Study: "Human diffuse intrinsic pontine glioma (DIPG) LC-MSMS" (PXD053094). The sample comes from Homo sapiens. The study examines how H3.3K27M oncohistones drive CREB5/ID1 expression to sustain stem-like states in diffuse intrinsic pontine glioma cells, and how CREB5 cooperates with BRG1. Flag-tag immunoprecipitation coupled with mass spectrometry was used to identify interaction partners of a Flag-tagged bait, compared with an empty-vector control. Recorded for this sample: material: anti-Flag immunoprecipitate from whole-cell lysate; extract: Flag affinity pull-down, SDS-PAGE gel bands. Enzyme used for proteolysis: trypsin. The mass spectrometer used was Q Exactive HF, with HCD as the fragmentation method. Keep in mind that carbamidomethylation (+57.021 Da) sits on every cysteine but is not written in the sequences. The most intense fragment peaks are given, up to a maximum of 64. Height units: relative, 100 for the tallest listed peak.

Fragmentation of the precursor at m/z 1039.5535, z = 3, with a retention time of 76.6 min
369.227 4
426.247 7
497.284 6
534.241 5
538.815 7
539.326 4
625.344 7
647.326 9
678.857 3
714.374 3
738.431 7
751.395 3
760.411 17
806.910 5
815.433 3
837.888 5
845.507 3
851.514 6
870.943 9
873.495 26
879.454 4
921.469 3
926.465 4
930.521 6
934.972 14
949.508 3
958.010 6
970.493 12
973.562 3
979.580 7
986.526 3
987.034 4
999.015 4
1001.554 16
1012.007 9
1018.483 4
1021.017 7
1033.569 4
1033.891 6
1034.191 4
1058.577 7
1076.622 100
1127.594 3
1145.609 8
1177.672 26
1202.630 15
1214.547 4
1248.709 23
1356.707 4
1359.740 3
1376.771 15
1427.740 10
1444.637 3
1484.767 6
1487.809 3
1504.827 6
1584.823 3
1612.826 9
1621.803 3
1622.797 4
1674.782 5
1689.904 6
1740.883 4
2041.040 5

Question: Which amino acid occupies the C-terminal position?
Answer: R, that is, arginine.

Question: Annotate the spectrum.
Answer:
- 369.227: y3
- 426.247: y4
- 497.284: y5
- 625.344: y6
- 738.431: y7
- 851.514: y8
- 979.580: y10
- 1076.622: y11
- 538.815: y11++
- 1177.672: y12
- 1248.709: y13
- 1376.771: y14
- 1504.827: y15
- 1689.904: y17
- 958.010: y20++
- 986.526: y21++
- 534.241: b4
- 647.326: b5
- 760.411: b6
- 873.495: b7
- 930.521: b8
- 1001.554: b9
- 1058.577: b10
- 1145.609: b11
- 1202.630: b12
- 1356.707: b14
- 678.857: b14++
- 1427.740: b15
- 714.374: b15++
- 1484.767: b16
- 1612.826: b17
- 806.910: b17++
- 1740.883: b18
- 870.943: b18++
- 934.972: b19++
- 970.493: b20++
- 2041.040: b21
- 1021.017: b21++
- 1359.740: y14-NH3
- 1487.809: y15-NH3
- 949.508: y20-NH3++
- 1127.594: b11-H2O
- 926.465: b19-NH3++
- 1012.007: b21-H2O++
- 845.507: a7
- 973.562: a9
- 1584.823: a17
- 987.034: y21++ isotope

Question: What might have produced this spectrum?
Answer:
#1 (-17.03)-QRHELLLGAGSGPGAGQQQATPGALLQAGPPR	99%

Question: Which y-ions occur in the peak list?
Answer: y3, y4, y5, y6, y7, y8, y10, y11, y12, y13, y14, y15, y17, y20 and y21.

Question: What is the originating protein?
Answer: U5 small nuclear ribonucleoprotein 40 kDa protein (SNRNP40, Q96DI7), residues 20 to 51.

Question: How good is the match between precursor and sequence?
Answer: The mass error is +3.6 ppm, as the calculated m/z is 1039.5498.

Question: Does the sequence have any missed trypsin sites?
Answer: Yes, 1: after R2.